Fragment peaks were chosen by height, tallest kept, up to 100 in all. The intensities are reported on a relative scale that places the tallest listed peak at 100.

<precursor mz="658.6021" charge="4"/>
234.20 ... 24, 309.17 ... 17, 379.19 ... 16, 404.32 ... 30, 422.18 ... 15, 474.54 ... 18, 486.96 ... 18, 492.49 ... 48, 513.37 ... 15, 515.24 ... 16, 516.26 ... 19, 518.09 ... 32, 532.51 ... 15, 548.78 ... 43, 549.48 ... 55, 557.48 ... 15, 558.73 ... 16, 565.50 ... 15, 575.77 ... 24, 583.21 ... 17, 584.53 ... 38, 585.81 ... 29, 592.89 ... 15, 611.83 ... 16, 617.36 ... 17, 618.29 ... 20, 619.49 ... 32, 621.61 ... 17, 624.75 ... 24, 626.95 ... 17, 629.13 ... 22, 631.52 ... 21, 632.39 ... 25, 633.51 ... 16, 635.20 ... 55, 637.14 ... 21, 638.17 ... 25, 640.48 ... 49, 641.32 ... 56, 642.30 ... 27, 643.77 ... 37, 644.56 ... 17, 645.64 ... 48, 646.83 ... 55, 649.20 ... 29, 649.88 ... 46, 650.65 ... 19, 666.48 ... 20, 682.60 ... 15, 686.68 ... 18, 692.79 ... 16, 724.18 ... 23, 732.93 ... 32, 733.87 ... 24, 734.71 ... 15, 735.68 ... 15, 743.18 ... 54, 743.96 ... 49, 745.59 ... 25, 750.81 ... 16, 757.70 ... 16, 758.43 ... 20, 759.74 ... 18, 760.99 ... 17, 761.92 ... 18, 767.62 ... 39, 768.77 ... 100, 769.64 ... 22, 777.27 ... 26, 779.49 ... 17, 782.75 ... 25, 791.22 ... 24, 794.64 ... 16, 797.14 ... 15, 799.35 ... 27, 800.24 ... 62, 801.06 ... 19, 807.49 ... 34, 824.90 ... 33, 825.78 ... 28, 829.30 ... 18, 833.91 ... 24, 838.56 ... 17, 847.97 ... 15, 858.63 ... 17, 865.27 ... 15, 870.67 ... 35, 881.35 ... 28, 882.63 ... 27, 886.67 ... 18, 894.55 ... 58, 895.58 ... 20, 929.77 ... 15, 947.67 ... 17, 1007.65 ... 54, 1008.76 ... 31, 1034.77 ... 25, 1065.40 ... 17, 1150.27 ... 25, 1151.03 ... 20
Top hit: FKESPAPIILATDTLSSDQNVAVSK - 0.99
PTMs: none
Molecular formula: C116H191N29O40
Theoretical neutral mass: 2630.3803 Da
Error: -0.4 ppm
Bonds covered: 15 of 24
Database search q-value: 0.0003
Species: Clostridioides difficile
Precursor neutral mass: 2630.379 Da
Peak assignments: 768.77 [y15²⁺], 635.20 [b12²⁺], 743.18 [b14²⁺], 492.49 [b9²⁺ or b4], 548.78 [b10²⁺], 584.53 [b11²⁺], 870.67 [b8], 824.90 [y16²⁺], 732.93 [y14²⁺], 404.32 [y4], 1150.27 [b22²⁺], 745.59 [y7], 234.20 [y2], 624.75 [y12²⁺], 886.67 [b17²⁺], 617.36 [y6], 947.67 [y9], 379.19 [b7²⁺], 682.60 [y13²⁺]

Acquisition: Origin (species): Clostridioides difficile 050-P50-2011. The digest was prepared with trypsin. Fragment spectra were generated by CID and measured on LTQ Orbitrap Elite. Expect fragment mass errors of up to 0.5 m/z.